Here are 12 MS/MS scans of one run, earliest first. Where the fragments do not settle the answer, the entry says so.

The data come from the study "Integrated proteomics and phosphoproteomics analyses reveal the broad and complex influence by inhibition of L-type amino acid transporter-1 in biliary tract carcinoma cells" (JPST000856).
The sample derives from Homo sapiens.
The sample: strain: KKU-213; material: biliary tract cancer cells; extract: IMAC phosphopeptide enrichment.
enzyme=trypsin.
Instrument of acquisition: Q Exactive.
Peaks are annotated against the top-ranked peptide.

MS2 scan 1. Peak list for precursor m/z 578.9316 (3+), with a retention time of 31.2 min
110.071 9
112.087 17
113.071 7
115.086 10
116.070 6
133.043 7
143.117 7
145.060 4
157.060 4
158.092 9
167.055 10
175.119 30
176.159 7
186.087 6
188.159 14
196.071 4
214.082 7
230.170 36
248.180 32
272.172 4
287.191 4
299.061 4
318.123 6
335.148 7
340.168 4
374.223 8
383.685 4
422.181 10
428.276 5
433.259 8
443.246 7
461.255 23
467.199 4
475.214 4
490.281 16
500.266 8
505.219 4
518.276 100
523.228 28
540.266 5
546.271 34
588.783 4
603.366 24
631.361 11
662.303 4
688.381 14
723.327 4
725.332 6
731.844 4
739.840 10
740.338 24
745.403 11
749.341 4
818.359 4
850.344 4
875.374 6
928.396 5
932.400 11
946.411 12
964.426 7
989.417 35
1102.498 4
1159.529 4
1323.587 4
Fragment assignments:
b4	518.276
intact tag	230.170
precursor-H3PO4^3+	546.271
y1	175.119
y4	523.228
a5	603.366
b3	461.255
imm. R-NH3	112.087
a4	490.281
b6	688.381
b5	631.361
b7	745.403
y3	422.181
y1-NH3	158.092
b4-H2O	500.266
b2	374.223
a3	433.259
b3-H2O	443.246
y2	335.148
imm. C(cam)	133.043
y2-NH3	318.123
y9-H3PO4^2+	475.214
y5-NH3	662.303
b1	287.191
y4-H2O	505.219
y6^2+	383.685
y12-H3PO4^2+	588.783
int. SG	145.060
y5^2+	340.168
b14-H3PO4^2+	731.844
y6-NH3	749.341
Call: [+229.1629]-GSSGLGGGS[+79.9663]SRTSC[+57.0215]R 95%; else [+229.1629]-GSSGLGGGSS[+79.9663]RTSC[+57.0215]R 5%
The peaks do not settle the modification site.
Neutral mass: 1733.773 Da
Residues whose order the peaks leave open: G8-S9

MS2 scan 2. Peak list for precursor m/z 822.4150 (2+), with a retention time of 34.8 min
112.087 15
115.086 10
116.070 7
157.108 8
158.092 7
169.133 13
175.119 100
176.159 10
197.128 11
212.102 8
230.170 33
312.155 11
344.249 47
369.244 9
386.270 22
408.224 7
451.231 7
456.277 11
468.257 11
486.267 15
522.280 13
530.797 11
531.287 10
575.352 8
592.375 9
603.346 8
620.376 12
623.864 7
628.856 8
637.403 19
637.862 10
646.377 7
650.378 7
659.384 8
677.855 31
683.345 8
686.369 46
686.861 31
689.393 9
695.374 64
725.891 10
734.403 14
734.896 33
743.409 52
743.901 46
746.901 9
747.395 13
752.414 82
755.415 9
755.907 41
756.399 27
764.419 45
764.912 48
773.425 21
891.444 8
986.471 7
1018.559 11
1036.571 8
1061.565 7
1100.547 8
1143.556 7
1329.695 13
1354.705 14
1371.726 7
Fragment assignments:
y1	175.119
y6-H2O	752.414
b10-H3PO4^2+	686.369
intact tag	230.170
b9^2+	677.855
b1	386.270
precursor-H3PO4^2+	773.425
y4	486.267
imm. R-NH3	112.087
b9	1354.705
b3	620.376
y4-H2O	468.257
b2-NH3	456.277
int. PVD	312.155
b7-H3PO4^2+	530.797
a3	592.375
b4-H2O	689.393
b9-H3PO4^2+	628.856
y1-H2O	157.108
b3-NH3	603.346
y1-NH3	158.092
b10-H3PO4	1371.726
Call: [+229.1629]-RSFSS[+79.9663]QRPVDR 60%; else [+229.1629]-RSFS[+79.9663]SQRPVDR 35%
The peaks do not settle the modification site.
Neutral mass: 1642.815 Da

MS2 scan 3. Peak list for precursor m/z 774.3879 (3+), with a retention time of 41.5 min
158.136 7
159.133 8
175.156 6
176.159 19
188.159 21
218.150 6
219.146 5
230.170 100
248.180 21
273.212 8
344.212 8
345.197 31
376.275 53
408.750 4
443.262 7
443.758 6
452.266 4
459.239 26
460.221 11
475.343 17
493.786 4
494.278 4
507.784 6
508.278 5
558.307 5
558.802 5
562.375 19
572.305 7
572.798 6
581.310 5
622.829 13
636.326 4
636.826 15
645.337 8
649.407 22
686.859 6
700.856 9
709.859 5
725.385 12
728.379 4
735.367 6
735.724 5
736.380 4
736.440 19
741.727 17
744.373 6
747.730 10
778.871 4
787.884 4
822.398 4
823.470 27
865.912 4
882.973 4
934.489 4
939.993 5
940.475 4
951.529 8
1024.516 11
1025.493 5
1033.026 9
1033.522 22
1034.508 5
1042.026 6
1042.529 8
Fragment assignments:
intact tag	230.170
y1	376.275
y6	823.470
b2	459.239
y4	649.407
y5	736.440
y3	562.375
y2	475.343
precursor-H3PO4^3+	741.727
b7-H3PO4^2+	636.826
b8-H3PO4^2+	700.856
y7	951.529
b1	344.212
b4-H3PO4^2+	443.262
b6-H3PO4^2+	572.305
b5-H3PO4^2+	507.784
b9-H3PO4^2+	744.373
b10-H3PO4^2+	787.884
y12-H3PO4^2+	882.973
b3^2+	408.750
Call: [+229.1629]-NDK[+229.1629]S[+79.9663]EEEQSSSSVK[+229.1629] 99%
Neutral mass: 2320.142 Da
Residues whose order the peaks leave open: S4-E7

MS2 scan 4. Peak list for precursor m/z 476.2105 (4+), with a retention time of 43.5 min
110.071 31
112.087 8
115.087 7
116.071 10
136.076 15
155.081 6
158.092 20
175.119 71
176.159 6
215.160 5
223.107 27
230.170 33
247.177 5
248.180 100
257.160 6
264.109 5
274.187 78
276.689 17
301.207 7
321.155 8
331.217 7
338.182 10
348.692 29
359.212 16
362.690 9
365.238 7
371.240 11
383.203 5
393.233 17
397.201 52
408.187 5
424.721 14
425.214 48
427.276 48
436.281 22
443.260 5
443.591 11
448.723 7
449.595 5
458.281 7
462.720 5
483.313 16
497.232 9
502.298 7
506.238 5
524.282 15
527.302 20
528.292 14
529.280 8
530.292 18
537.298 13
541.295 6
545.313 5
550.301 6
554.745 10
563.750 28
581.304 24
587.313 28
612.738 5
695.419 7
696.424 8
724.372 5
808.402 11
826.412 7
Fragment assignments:
y1	175.119
y3	425.214
intact tag	230.170
imm. H	110.071
b8-H3PO4^2+	563.750
b3	587.313
y5	581.304
y1-NH3	158.092
b2	530.292
b1	393.233
imm. Y	136.076
y4	524.282
y2	338.182
b4^2+	362.690
y9-H2O^2+	497.232
y2-NH3	321.155
imm. R-NH3	112.087
a2	502.298
a1	365.238
int. PG	155.081
b8^2+	612.738
y3-NH3	408.187
b6-H3PO4^2+	462.720
b4	724.372
Call: [+229.1629]-YHGHS[+79.9663]MSDPGVSYR 65%; else [+229.1629]-YHGHSMS[+79.9663]DPGVSYR 30%
The peaks do not settle the modification site.
Neutral mass: 1900.813 Da

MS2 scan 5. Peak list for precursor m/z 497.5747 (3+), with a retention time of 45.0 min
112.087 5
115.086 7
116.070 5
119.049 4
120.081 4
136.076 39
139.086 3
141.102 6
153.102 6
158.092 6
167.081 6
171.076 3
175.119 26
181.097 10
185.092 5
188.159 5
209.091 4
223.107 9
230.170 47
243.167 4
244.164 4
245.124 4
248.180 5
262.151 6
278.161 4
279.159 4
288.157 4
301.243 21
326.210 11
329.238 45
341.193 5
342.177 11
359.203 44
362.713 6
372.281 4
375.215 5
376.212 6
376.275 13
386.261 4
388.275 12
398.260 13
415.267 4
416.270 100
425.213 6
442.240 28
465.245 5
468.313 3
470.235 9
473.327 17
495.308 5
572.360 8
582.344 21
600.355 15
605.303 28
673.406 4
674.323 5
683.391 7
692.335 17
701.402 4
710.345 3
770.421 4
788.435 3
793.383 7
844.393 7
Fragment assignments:
b2	416.270
intact tag	230.170
b1	329.238
y3	359.203
imm. Y	136.076
y4-H3PO4	442.240
y5-H3PO4	605.303
y1	175.119
b4-H2O	582.344
a1	301.243
y6-H3PO4	692.335
b4	600.355
b2-H2O	398.260
a2	388.275
y3-NH3	342.177
a4	572.360
b5-H2O	683.391
y7-H3PO4	793.383
int. SP-H2O	167.081
y2	262.151
y1-NH3	158.092
int. SP	185.092
y3-H2O	341.193
b3-H2O	495.308
imm. R-NH3	112.087
a5	673.406
b5	701.402
b6-H2O	770.421
y2-NH3	245.124
b6	788.435
Call: [+229.1629]-VSPSTSYT[+79.9663]PSR 99%
Neutral mass: 1489.702 Da
Residues whose order the peaks leave open: P3-S4, Y7-T8

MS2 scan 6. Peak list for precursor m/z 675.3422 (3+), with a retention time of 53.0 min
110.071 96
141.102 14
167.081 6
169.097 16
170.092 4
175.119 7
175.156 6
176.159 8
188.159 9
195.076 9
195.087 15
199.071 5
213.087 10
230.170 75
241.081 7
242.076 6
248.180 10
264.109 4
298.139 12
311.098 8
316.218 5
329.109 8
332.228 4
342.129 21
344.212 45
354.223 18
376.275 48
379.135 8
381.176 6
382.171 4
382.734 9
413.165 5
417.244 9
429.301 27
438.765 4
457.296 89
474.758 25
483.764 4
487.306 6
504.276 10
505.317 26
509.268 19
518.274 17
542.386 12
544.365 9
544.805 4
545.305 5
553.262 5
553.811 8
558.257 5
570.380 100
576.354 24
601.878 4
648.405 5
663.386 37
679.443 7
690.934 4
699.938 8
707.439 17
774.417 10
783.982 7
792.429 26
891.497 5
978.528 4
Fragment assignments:
b3	570.380
imm. H	110.071
b2	457.296
intact tag	230.170
y1	376.275
b1	344.212
y4	663.386
a2	429.301
y2	505.317
y5	792.429
b7-H3PO4^2+	474.758
y3	576.354
b4^2+	354.223
b8-H3PO4^2+	518.274
b4	707.439
int. HG	195.087
a3	542.386
y5-H2O	774.417
b6-H3PO4^2+	417.244
b5^2+	382.734
a4	679.443
y2-H2O	487.306
y6	891.497
a1	316.218
b8-H2O^2+	558.257
y7	978.528
Call: [+229.1629]-NIIHGS[+79.9663]DSVESAEK[+229.1629] 99%
Neutral mass: 2023.005 Da
Residues whose order the peaks leave open: S6-D7

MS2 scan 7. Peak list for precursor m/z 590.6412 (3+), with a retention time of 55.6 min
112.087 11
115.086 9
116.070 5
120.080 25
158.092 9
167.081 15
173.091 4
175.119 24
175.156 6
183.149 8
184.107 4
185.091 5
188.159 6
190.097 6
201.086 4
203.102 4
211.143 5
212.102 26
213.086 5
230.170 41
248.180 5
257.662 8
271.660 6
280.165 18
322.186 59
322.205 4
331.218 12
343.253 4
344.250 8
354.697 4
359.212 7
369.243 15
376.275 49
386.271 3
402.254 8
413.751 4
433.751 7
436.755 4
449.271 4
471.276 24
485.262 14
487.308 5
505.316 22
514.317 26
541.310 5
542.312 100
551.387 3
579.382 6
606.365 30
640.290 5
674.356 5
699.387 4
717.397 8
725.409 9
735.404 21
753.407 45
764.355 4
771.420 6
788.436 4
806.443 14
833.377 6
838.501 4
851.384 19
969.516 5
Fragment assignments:
b4-H3PO4	542.312
y1	376.275
b6-H3PO4	753.407
intact tag	230.170
y3	606.365
int. PN	212.102
b3-H3PO4	471.276
y2	505.316
y4	735.404
b6	851.384
y5	806.443
b1	331.218
b2	402.254
y4-H2O	717.397
b6-H2O	833.377
y2-H2O	487.308
b4	640.290
int. AE-CO	173.091
int. PN-CO	184.107
y5-H2O	788.436
int. AE	201.086
Call: [+229.1629]-TAS[+79.9663]APNLAETEK[+229.1629] 99%
Neutral mass: 1768.902 Da
Residues whose order the peaks leave open: S3-A4, P5-N6

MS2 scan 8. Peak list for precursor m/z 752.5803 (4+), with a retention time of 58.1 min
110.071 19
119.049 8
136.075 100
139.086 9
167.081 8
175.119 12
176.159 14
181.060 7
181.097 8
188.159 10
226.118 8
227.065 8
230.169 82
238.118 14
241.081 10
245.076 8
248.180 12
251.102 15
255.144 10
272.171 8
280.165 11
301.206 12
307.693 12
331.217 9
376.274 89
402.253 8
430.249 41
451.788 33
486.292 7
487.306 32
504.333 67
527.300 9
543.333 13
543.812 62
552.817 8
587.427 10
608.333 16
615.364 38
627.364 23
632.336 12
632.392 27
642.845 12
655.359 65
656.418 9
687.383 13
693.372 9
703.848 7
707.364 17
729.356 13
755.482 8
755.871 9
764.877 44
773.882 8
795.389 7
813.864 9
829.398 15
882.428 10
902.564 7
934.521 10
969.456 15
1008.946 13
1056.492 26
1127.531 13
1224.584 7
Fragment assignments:
imm. Y	136.075
y1	376.274
intact tag	230.169
y2	504.333
b6-H3PO4^2+	543.812
y3-NH3	615.364
b4^2+	451.788
y2-NH3	487.306
y3	632.392
b7-H3PO4^2+	608.333
b1	587.427
b10-H2O^2+	813.864
int. DE-H2O	227.065
int. DE	245.076
b10-H3PO4^2+	773.882
b4	902.564
Call: [+229.1629]-K[+229.1629]SLDS[+79.9663]DESEDEEDDY[+79.9663]QQK[+229.1629] 60%; else [+229.1629]-K[+229.1629]SLDS[+79.9663]DES[+79.9663]EDEEDDYQQK[+229.1629] 35%
The peaks do not settle the modification site.
Neutral mass: 3006.292 Da

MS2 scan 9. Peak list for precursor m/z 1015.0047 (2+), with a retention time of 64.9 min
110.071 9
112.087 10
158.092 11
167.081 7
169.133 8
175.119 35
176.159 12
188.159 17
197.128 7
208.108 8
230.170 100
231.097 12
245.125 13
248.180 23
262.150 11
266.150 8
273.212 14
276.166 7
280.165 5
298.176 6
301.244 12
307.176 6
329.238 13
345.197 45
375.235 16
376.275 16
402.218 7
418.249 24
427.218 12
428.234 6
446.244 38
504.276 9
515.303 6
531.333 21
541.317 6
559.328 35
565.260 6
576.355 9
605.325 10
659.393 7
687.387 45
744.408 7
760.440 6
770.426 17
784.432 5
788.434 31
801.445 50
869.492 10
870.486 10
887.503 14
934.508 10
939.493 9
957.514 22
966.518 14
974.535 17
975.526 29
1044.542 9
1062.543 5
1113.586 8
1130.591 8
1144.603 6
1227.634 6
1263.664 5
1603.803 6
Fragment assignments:
intact tag	230.170
y7	801.445
b1	345.197
b4	687.387
b2	446.244
y1	175.119
b3	559.328
b5	788.434
a2	418.249
b7-NH3	957.514
a3	531.333
b7	974.535
b5-H2O	770.426
y3	375.235
b6	887.503
y2-NH3	245.125
int. PVTE	427.218
int. TE	231.097
y1-NH3	158.092
y2	262.150
imm. R-NH3	112.087
y5	605.325
b6-H2O	869.492
y4	504.276
b8-NH3	1044.542
b9-H3PO4	1130.591
int. PV-CO	169.133
a4	659.393
int. PV	197.128
a5	760.440
int. PVT	298.176
b10-H3PO4	1227.634
b3-H2O	541.317
b2-H2O	428.234
int. PVT-H2O	280.165
Call: [+229.1629]-DTLQTVSSS[+79.9663]PVTEISR 85%; else [+229.1629]-DTLQTVSS[+79.9663]SPVTEISR 10%
The peaks do not settle the modification site.
Neutral mass: 2027.995 Da
Residues whose order the peaks leave open: S8-S9, P10-V11

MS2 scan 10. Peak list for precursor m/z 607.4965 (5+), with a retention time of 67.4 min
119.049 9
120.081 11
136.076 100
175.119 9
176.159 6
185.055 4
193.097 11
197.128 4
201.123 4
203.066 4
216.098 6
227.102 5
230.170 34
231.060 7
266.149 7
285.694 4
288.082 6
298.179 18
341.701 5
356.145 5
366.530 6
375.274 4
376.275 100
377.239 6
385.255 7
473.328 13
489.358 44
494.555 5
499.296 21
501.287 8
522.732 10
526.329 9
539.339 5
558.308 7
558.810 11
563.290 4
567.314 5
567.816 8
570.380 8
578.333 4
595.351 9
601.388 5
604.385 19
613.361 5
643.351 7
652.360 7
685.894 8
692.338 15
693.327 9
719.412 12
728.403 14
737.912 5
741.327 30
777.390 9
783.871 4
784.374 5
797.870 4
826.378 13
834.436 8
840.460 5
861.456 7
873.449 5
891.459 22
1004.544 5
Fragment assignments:
imm. Y	136.076
y1	376.275
y2	489.358
intact tag	230.170
b11^2+	741.327
y6	891.459
y3	604.385
b11-H3PO4^2+	692.338
b13^2+	826.378
y4	719.412
b6^2+	522.732
b13-H3PO4^2+	777.390
b3-H3PO4	526.329
b4-H3PO4	693.327
y5	834.436
int. DD	231.060
int. SQ	216.098
int. GDD	288.082
b11^3+	494.555
y6-H2O	873.449
y7	1004.544
int. PE	227.102
int. DD-CO	203.066
b12^2+	797.870
Call: [+229.1629]-RGT[+79.9663]S[+79.9663]PRPPEGGLGYSQLGDDDLK[+229.1629] 99%
Neutral mass: 3032.446 Da
Residues whose order the peaks leave open: R1-R6, P7-G11, Y14-Q16

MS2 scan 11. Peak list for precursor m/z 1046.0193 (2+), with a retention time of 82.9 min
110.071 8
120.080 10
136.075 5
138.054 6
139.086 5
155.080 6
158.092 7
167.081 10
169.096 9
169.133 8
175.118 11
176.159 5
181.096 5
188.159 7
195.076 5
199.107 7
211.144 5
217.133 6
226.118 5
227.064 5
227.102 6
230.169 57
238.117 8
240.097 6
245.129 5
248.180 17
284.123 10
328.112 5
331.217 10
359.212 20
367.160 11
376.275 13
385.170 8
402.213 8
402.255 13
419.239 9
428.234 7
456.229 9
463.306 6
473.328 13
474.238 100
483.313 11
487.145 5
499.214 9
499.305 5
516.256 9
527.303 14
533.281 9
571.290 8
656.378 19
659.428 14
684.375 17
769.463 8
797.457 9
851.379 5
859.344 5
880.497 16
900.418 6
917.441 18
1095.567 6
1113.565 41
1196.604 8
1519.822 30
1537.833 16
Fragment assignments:
b2	474.238
intact tag	230.169
y10	1113.565
y14-H3PO4	1519.822
b1	359.212
a4	656.378
y8	917.441
b4	684.375
b6-H3PO4	880.497
y1	175.118
a1	331.217
imm. F	120.080
int. PA	169.096
y3	419.239
int. PASEN	499.214
b2-H2O	456.229
y4-NH3	516.256
b5	797.457
y4	533.281
b3	571.290
y3-NH3	402.213
a5	769.463
int. PASE	385.170
y11-H3PO4	1196.604
y1-NH3	158.092
y8-NH3	900.418
int. PF-CO	217.133
int. PF	245.129
int. PL	211.144
Call: [+229.1629]-EDPLLT[+79.9663]PVPASENPFR 99%
Neutral mass: 2090.024 Da
Residues whose order the peaks leave open: P7-V8, P9-E12, P14-F15

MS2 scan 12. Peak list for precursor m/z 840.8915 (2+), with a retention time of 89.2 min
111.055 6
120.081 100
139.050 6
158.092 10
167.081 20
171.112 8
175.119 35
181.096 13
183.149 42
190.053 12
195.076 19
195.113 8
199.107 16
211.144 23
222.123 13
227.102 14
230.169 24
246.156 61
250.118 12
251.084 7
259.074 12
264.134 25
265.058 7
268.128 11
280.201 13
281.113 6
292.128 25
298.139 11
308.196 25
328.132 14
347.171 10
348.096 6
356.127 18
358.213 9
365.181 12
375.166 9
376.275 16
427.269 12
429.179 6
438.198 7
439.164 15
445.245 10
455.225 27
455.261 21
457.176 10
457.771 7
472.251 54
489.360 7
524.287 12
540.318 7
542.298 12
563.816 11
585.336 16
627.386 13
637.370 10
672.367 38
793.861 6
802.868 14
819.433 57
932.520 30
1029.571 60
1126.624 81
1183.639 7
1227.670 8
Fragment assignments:
imm. F	120.081
y10	1126.624
y2	246.156
y9	1029.571
y7	819.433
y4	472.251
int. PL-CO	183.149
y6	672.367
y1	175.119
y8	932.520
y4-NH3	455.225
int. PPL	308.196
int. PL	211.144
b3-H3PO4	356.127
int. PT	199.107
y5	585.336
int. PE	227.102
int. PT-H2O	181.096
int. PPLFS	542.298
b2-H3PO4	259.074
b1	190.053
y10^2+	563.816
int. PEA	298.139
int. PLFS	445.245
y1-NH3	158.092
b4-H3PO4	457.176
int. PLF	358.213
y11	1227.670
int. PP	195.113
int. PT-CO	171.112
int. S[+79.9663]P	265.058
Call: [+42.0106]-M[+15.9949]S[+79.9663]PTPPLFSLPEAR 98%
Neutral mass: 1679.768 Da
Residues whose order the peaks leave open: S2-P3, P11-E12